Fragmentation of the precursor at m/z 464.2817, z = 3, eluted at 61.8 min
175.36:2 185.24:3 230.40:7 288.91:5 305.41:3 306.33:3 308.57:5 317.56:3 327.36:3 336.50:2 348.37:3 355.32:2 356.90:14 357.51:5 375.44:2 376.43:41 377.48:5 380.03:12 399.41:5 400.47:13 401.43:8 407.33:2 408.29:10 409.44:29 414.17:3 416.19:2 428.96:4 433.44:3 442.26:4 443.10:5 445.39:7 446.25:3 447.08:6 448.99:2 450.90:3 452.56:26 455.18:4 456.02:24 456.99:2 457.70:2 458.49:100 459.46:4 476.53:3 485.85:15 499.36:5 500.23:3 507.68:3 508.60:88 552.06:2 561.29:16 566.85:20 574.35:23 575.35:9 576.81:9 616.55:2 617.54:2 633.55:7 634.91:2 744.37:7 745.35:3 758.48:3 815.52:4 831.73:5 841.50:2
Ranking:
  K[+229.1629]TDPSGLSK[+229.1629] (less likely, 35%)
  [+229.1629]-KTDPSGLSK[+229.1629] (less likely, 20%)
Too few site-determining ions to place the modification firmly.
Neutral mass: 1389.823 Da
Ions assigned, assuming the first: [(336.50, "b4^2"), (376.43, "y1"), (377.48, "y1 iso1"), (380.03, "b5^2"), (408.29, "b6^2"), (409.44, "y6^2"), (445.39, "y2-H2O"), (456.02, "b7-H2O^2"), (458.49, "precursor-H2O^3"), (508.60, "b8^2"), (574.35, "b3"), (575.35, "b3 iso1"), (633.55, "y4"), (758.48, "b5"), (815.52, "b6")]

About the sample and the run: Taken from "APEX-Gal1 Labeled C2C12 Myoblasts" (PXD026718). Sample species: Mus musculus. The sample: strain: C2C12; material: myoblast cells; treatment: APEX-galectin-1 proximity labeling; extract: streptavidin enrichment of biotinylated proteins. The peptides come from proteins digested with trypsin. MS2 spectra: CID, acquired on Orbitrap Fusion. Expect fragment mass errors of up to 0.5 m/z.